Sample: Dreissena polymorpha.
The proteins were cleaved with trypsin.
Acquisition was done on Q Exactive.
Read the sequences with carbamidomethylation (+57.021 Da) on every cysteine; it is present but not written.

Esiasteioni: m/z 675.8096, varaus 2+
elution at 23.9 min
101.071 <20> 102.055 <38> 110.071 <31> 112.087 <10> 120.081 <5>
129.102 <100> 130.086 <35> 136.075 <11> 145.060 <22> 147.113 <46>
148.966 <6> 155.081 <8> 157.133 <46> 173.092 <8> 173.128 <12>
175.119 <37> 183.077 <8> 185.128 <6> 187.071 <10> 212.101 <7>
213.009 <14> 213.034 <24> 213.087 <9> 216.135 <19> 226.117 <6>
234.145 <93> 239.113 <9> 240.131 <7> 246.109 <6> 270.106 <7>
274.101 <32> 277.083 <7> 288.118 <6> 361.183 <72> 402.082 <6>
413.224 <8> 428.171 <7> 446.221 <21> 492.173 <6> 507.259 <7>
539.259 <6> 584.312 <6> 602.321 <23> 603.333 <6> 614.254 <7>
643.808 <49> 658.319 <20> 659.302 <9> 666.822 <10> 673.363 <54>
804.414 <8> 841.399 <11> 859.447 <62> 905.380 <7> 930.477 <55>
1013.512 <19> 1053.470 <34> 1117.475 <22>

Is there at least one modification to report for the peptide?
Yes (oxidation on M4).

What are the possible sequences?
SGEM(ox)AWARPDSK, probability 99%

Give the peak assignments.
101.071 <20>[?] 102.055 <38>[imm(E)] 110.071 <31>[?] 112.087 <10>[imm(R-NH3)] 120.081 <5>[?]
129.102 <100>[y1-H2O] 130.086 <35>[y1-NH3] 136.075 <11>[?] 145.060 <22>[b2] 147.113 <46>[y1]
148.966 <6>[?] 155.081 <8>[?] 157.133 <46>[?] 173.092 <8>[?] 173.128 <12>[?]
175.119 <37>[?] 183.077 <8>[?] 185.128 <6>[?] 187.071 <10>[internal GE] 212.101 <7>[?]
213.009 <14>[?] 213.034 <24>[?] 213.087 <9>[internal PD] 216.135 <19>[y2-H2O] 226.117 <6>[?]
234.145 <93>[y2] 239.113 <9>[?] 240.131 <7>[?] 246.109 <6>[a3] 270.106 <7>[?]
274.101 <32>[b3] 277.083 <7>[internal EM(ox)] 288.118 <6>[?] 361.183 <72>[?] 402.082 <6>[?]
413.224 <8>[?] 428.171 <7>[?] 446.221 <21>[y4] 492.173 <6>[b5] 507.259 <7>[y9-CH4SO(2+)]
539.259 <6>[y9(2+)] 584.312 <6>[y5-H2O] 602.321 <23>[y5] 603.333 <6>[?] 614.254 <7>[b6-CH4SO]
643.808 <49>[p-CH4SO(2+)] 658.319 <20>[?] 659.302 <9>[?] 666.822 <10>[?] 673.363 <54>[y6]
804.414 <8>[?] 841.399 <11>[?] 859.447 <62>[y7] 905.380 <7>[b8] 930.477 <55>[y8]
1013.512 <19>[y9-CH4SO] 1053.470 <34>[b10-CH4SO] 1117.475 <22>[b10]

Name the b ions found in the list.
b2, b3, b5, b8 and b10.

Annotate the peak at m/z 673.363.
The ion at m/z 673.363 is y6, corresponding to the last 6 residues (ARPDSK), charge 1+.

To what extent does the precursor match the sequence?
The computed m/z is 675.8090; the error is therefore +0.9 ppm.

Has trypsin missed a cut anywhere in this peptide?
No missed cleavages.